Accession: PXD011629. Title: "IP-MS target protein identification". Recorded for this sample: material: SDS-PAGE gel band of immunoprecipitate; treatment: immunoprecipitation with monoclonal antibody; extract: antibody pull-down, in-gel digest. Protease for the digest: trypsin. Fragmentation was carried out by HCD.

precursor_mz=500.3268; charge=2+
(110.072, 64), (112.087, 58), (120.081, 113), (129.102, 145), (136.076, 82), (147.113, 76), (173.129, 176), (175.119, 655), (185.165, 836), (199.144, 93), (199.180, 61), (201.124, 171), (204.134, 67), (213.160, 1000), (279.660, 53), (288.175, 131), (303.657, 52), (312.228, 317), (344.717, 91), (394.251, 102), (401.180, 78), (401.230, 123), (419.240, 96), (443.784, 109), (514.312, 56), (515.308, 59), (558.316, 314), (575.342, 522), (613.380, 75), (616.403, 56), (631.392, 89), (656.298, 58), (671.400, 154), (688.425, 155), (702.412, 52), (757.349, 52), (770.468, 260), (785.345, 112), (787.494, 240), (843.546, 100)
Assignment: LVVLPFRR 99%
Monoisotopic mass: 998.6389 Da; Error: +0.1 ppm; Protein: Cleavage and polyadenylation specificity factor subunit 1 (CPSF1, Q10570); Protein's organism: Homo sapiens; Neutral mass: 998.639 Da
Fragment ions:
213.160 → b2
185.165 → a2
175.119 → y1
575.342 → y4
312.228 → b3
558.316 → y4-NH3
770.468 → y6-NH3
787.494 → y6
688.425 → y5
671.400 → y5-NH3
288.175 → y4++
401.230 → int(PFR)
120.081 → imm F
443.784 → y7++
394.251 → y6++
199.144 → int(VV)
344.717 → y5++
112.087 → imm R-NH3
514.312 → int(LPFR)
279.660 → y4-NH3++